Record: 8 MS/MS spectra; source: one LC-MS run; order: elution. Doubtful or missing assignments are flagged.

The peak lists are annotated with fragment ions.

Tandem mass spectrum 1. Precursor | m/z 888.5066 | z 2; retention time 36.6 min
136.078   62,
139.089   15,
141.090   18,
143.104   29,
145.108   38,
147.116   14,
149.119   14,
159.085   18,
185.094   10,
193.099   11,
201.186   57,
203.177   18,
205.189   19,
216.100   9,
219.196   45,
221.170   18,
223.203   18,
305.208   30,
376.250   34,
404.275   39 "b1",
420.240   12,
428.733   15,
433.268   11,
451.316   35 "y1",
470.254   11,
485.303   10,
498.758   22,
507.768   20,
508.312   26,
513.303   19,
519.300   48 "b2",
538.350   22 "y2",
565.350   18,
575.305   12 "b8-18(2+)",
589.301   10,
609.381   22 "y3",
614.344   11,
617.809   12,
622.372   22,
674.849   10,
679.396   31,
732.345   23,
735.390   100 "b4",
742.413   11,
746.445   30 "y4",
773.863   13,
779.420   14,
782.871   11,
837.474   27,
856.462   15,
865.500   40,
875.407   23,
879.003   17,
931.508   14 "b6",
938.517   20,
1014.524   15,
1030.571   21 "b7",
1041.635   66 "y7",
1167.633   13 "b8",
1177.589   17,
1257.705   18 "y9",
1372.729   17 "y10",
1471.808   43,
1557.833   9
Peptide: [iTRAQ8plex]-VDTDPVVHASK[iTRAQ8plex]
Chance of being right: 99%
Modifications: an iTRAQ 8-plex tag on the N-terminus and an iTRAQ 8-plex tag on K11
Calculated mass: 1775.0039 Da
Error: -2.9 ppm
Bonds covered: 8 of 10
Source protein: Heat shock 70 kDa protein 8 (LLUT_LOCUS33145, A0AAV1YE36)

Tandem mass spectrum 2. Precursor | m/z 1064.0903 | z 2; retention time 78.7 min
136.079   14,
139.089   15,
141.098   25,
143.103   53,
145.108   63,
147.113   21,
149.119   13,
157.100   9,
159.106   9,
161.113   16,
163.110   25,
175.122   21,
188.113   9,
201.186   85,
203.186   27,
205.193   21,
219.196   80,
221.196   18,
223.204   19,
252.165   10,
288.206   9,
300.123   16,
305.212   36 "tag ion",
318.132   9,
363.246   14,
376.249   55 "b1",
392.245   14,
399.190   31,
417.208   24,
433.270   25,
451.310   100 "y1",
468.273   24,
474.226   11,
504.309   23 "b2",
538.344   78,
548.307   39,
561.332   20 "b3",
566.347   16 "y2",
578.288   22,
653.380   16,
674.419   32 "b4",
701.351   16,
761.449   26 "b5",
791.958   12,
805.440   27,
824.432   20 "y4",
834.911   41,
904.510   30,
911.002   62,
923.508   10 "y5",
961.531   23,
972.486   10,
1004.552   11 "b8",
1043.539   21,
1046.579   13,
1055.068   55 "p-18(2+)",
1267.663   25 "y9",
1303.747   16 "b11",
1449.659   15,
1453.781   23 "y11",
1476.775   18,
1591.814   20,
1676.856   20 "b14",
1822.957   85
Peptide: [iTRAQ8plex]-AQGISVGSSLVEEDK[iTRAQ8plex]
Chance of being right: 50%
Alternative assignments: [iTRAQ8plex]-AQGLSVGSSLVEEDK[iTRAQ8plex] (50%)
These differ only by I and L, which have the same mass.

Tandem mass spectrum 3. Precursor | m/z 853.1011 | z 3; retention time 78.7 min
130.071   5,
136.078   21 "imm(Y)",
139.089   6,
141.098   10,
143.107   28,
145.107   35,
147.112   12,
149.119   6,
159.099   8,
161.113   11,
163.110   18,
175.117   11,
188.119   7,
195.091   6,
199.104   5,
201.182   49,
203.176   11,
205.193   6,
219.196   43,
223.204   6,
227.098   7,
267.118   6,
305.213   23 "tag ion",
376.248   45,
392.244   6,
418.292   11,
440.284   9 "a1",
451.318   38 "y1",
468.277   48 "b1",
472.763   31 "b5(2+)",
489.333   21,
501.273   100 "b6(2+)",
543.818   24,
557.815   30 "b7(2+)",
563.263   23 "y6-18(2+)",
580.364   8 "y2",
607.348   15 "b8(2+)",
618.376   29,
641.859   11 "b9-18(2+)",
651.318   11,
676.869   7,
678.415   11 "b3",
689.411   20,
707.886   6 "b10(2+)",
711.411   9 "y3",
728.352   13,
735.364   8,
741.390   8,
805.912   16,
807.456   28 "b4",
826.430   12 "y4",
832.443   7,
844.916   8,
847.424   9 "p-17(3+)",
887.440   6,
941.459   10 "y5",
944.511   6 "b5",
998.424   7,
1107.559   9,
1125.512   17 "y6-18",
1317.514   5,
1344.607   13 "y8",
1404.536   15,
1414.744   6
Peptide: [iTRAQ8plex]-YPIEHGIVSNW[Oxidation]DDMEK[iTRAQ8plex]
Chance of being right: 98%
Modifications: an iTRAQ 8-plex tag on the N-terminus, oxidation on W11 and an iTRAQ 8-plex tag on K16
Calculated mass: 2556.2780 Da
Error: +1.4 ppm
Bonds covered: 13 of 15

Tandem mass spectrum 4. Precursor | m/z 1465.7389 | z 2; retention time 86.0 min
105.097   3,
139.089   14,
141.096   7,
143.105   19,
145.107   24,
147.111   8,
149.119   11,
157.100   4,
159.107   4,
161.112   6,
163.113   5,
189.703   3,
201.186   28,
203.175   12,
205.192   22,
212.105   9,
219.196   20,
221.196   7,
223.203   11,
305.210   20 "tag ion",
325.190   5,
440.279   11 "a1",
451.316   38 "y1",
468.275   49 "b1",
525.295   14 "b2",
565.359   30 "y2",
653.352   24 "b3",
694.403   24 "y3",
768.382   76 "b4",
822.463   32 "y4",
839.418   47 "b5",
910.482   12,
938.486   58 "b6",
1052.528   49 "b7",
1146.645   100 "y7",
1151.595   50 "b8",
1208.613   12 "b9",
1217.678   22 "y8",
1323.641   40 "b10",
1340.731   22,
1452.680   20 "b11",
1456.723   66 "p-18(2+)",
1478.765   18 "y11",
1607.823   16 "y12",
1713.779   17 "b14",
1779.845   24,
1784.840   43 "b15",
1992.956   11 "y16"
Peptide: [iTRAQ8plex]-YGQDAVNVGDEGGFAPNIQENK[iTRAQ8plex]
Chance of being right: 99%
Modifications: an iTRAQ 8-plex tag on the N-terminus and an iTRAQ 8-plex tag on K22
Calculated mass: 2929.4667 Da
Error: -1.2 ppm
Bonds covered: 17 of 21

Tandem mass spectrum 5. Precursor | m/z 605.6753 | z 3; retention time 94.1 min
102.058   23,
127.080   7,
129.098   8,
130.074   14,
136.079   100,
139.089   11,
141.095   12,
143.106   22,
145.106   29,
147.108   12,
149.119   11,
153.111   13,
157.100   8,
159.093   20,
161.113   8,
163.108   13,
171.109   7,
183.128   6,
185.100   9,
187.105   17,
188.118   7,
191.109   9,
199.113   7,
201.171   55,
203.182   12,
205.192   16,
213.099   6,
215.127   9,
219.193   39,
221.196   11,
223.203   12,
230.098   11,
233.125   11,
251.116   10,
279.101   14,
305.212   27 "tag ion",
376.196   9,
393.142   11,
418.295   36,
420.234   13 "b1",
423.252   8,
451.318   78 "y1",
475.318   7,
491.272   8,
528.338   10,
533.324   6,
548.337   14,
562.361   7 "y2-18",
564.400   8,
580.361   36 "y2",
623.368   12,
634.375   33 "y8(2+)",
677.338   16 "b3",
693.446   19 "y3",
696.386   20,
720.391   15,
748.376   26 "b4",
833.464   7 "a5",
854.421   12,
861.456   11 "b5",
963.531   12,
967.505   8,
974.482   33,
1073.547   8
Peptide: [iTRAQ8plex]-DQEAINFLEK[iTRAQ8plex]
Chance of being right: 99%
Modifications: an iTRAQ 8-plex tag on the N-terminus and an iTRAQ 8-plex tag on K10
Calculated mass: 1814.0035 Da
Error: +0.3 ppm
Bonds covered: 8 of 9

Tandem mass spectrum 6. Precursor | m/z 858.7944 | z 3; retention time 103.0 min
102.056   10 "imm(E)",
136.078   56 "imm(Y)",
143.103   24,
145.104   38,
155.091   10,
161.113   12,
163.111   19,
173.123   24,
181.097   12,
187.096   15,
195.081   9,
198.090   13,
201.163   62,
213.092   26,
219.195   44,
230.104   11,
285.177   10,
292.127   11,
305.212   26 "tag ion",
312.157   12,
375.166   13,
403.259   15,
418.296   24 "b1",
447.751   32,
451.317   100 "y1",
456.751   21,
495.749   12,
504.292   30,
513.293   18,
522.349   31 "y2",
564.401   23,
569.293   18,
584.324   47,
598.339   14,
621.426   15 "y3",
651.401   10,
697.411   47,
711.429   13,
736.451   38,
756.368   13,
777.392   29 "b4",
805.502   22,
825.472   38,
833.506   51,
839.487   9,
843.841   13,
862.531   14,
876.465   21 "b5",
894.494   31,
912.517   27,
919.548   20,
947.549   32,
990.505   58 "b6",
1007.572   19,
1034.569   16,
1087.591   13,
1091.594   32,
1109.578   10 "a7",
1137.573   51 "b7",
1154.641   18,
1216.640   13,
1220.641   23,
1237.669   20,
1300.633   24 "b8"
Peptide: [iTRAQ8plex]-LEDDVNFYQTVNPNVAK[iTRAQ8plex]
Chance of being right: 99%
Modifications: an iTRAQ 8-plex tag on the N-terminus and an iTRAQ 8-plex tag on K17
Calculated mass: 2573.3587 Da
Error: +1.0 ppm
Bonds covered: 9 of 16
Source protein: Protein disulfide-isomerase (LLUT_LOCUS5140, A0AAV1W450)

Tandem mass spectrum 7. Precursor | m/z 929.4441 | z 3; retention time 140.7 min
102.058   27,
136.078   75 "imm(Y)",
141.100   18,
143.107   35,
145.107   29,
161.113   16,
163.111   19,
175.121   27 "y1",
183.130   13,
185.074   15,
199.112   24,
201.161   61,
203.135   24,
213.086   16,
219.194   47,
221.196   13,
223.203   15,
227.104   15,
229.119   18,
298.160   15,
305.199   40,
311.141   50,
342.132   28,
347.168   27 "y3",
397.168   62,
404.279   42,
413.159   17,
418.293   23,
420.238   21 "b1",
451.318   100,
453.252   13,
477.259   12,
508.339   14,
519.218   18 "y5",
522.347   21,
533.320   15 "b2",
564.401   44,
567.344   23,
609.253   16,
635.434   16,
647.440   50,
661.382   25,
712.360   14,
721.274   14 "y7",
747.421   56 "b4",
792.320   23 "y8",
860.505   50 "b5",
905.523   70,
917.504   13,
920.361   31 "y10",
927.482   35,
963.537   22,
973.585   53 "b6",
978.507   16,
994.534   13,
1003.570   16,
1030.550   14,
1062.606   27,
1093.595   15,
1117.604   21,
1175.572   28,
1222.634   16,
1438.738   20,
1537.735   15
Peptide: [iTRAQ8plex]-DLVDILYAENGPDFGAASDGDGDR
Chance of being right: 90%
Modifications: an iTRAQ 8-plex tag on the N-terminus
Calculated mass: 2785.2986 Da
Error: +4.3 ppm
Bonds covered: 11 of 23
Source protein: phosphoglucomutase (alpha-D-glucose-1,6-bisphosphate-dependent) (LLUT_LOCUS1792, A0AAV1VV32)

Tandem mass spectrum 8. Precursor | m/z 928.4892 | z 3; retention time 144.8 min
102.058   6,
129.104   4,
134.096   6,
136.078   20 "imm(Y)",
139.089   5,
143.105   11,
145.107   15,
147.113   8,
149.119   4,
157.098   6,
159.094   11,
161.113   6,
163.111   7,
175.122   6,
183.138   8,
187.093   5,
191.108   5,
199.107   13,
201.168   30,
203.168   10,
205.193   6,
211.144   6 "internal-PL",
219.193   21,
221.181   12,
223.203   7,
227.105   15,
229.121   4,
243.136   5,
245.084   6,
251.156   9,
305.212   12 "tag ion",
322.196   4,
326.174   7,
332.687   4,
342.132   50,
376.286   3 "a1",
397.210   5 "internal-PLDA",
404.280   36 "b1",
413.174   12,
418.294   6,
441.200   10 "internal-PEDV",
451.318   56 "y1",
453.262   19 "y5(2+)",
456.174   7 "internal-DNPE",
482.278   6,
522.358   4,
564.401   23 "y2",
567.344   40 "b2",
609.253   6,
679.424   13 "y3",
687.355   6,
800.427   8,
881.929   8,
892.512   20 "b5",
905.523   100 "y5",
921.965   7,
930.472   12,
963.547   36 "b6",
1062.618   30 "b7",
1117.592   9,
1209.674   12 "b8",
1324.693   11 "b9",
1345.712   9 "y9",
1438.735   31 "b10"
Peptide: [iTRAQ8plex]-VYPLDAVFDNPEDVPEDIK[iTRAQ8plex]
Chance of being right: 99%
Modifications: an iTRAQ 8-plex tag on the N-terminus and an iTRAQ 8-plex tag on K19
Calculated mass: 2782.4527 Da
Error: -2.5 ppm
Bonds covered: 12 of 18
Source protein: Enoyl-[acyl-carrier-protein] reductase [NADH], chloroplastic (Lalb_Chr03g0024781, A0A6A5PJT6)

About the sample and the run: Organisms in this study: Lupinus albus and Lupinus mutabilis. The study asks how sugar starvation and asparagine feeding change the proteome of lupin embryonic axes, with a focus on lipid breakdown, peroxisomes and autophagy. Embryonic axes of white lupin and Andean lupin were isolated from imbibed seeds and cultured for 96 h in the dark on Heller medium with or without 60 mM sucrose, each with or without 35 mM asparagine. Proteins were compared by multiplexed iTRAQ labelling in three independent experiments. enzyme=trypsin. MS used: Q Exactive.